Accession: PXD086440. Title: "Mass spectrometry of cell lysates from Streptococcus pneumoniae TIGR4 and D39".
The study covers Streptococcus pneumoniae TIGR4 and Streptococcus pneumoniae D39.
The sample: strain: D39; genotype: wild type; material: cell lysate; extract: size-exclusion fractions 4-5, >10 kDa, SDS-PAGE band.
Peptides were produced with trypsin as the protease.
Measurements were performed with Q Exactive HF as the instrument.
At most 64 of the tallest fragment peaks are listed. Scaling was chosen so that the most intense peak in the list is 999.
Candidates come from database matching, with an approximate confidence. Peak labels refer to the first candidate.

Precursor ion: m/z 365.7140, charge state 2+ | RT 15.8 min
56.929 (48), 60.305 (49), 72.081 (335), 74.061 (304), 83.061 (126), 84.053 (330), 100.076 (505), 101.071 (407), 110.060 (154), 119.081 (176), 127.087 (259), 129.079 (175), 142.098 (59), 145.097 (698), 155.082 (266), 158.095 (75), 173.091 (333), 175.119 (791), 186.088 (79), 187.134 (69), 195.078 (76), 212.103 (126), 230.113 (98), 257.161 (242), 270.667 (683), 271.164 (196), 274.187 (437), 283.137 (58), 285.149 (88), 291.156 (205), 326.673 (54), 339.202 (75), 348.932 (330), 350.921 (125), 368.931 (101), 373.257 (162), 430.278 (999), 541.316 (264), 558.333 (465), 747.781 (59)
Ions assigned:
  175.119 y1
  274.187 y2
  373.257 y3
  430.278 y4
  558.333 y5
  173.091 b2
  158.095 y1-NH3
  257.161 y2-NH3
  541.316 y5-NH3
  155.082 b2-H2O
  283.137 b3-H2O
  145.097 a2
  186.088 int QG
  212.103 int TQ-H2O
  230.113 int TQ
  72.081 immonium V
  74.061 immonium T
  101.071 immonium Q
Best match: ATQGVVR
Est. probability: 0.99
Lower-ranked matches: none
Modified residues: none; Matched intensity: 61%; Cleavages seen: 5 of 6; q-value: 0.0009; From protein: Glycine--tRNA ligase beta subunit (glyS, Q04JM8); Protein positions: 482-488; Stretches of unproven order: A1-T2